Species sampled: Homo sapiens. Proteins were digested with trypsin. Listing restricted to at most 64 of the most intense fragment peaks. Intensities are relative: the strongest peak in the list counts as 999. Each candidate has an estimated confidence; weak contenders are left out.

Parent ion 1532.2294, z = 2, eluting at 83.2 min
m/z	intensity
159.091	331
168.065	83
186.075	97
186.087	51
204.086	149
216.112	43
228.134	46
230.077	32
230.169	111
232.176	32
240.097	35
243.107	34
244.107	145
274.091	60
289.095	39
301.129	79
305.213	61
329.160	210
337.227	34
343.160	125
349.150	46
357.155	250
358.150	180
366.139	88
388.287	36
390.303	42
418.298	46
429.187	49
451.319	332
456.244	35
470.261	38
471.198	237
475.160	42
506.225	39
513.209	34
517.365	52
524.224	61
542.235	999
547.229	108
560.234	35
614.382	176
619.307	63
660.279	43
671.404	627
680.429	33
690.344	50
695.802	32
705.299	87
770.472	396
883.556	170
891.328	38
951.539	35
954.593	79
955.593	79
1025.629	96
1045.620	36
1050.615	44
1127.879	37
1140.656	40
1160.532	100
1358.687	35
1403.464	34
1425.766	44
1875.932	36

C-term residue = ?
Lysine [K].

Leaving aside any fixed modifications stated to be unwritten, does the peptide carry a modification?
Yes, the peptide bears acetylation on the N-terminus, carbamidomethylation on C16 and a TMTpro tag on K25.

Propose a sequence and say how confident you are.
(ac)-AGWNAYIDNLMADGTC(cam)QDAAIVGYK(tmtpro)
Est. probability: 0.99
Other possibilities: nothing close

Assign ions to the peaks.
W immonium = 159.091, int. NA = 186.087, int. GW-CO = 216.112, int. NL = 228.134, int. DN = 230.077, int. GW = 244.107, int. C(cam)Q = 289.095, int. WN = 301.129, cleaved tag = 305.213, a3 = 329.160, int. IDN = 343.160, int. NAY = 349.150, b3 = 357.155, int. GWN = 358.150, int. GWNA = 429.187, y1 = 451.319, int. IDNL = 456.244, b4 = 471.198, int. C(cam)QDA = 475.160, int. YIDN = 506.225, b5-H2O = 524.224, b5 = 542.235, y2 = 614.382, y3 = 671.404, b6 = 705.299, y4 = 770.472, y5 = 883.556, y6 = 954.593, y6+i = 955.593, y7 = 1025.629, y8 = 1140.656, b10 = 1160.532

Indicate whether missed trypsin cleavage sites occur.
No missed sites.

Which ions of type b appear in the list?
b3, b4, b5, b6 and b10.

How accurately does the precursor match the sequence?
Against the calculated m/z of 1532.2292, the error is +0.1 ppm.

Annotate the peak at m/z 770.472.
The signal at m/z 770.472 corresponds to y4, namely the last 4 residues (VGYK), charge 1+.